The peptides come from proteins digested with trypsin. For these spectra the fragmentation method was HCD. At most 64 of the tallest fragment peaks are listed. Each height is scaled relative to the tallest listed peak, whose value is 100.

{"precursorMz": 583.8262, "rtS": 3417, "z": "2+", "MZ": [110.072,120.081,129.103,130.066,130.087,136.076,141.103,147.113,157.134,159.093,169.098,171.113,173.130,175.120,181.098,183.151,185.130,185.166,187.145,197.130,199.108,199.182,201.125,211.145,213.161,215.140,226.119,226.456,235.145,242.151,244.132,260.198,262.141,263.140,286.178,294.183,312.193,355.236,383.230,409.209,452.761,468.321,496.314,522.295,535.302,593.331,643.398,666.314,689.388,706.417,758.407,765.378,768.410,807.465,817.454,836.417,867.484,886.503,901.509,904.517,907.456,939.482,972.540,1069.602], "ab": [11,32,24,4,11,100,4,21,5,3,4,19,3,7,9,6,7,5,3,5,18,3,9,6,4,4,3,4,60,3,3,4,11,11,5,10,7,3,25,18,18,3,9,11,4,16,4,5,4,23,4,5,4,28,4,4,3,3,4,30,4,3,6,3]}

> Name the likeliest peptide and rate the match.
VYPTLAIFDK (0.99)

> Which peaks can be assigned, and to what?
[(120.08, "imm(F)"), (129.10, "y1-H2O"), (130.09, "y1-NH3"), (136.08, "imm(Y)"), (147.11, "y1"), (157.13, "internal LA-CO"), (171.11, "internal PT-CO"), (181.10, "internal PT-H2O"), (185.13, "internal LA"), (187.15, "internal TL-CO"), (197.13, "internal TL-H2O"), (199.11, "internal PT"), (215.14, "internal TL"), (235.15, "a2"), (244.13, "y2-H2O"), (262.14, "y2"), (263.14, "b2"), (286.18, "internal TLA"), (294.18, "internal PTL-H2O"), (312.19, "internal PTL"), (383.23, "internal PTLA"), (409.21, "y3"), (452.76, "y8²⁺"), (496.31, "internal PTLAI"), (522.30, "y4"), (593.33, "y5"), (689.39, "y6-NH3"), (706.42, "y6"), (807.47, "y7"), (886.50, "y8-H2O"), (904.52, "y8")]

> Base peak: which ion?
The ion at m/z 136.076 is imm(Y), corresponding to the immonium ion of tyrosine.

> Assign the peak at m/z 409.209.
Ion: y3. m/z: 409.209. Corresponds to the last 3 residues (FDK), charge 1+.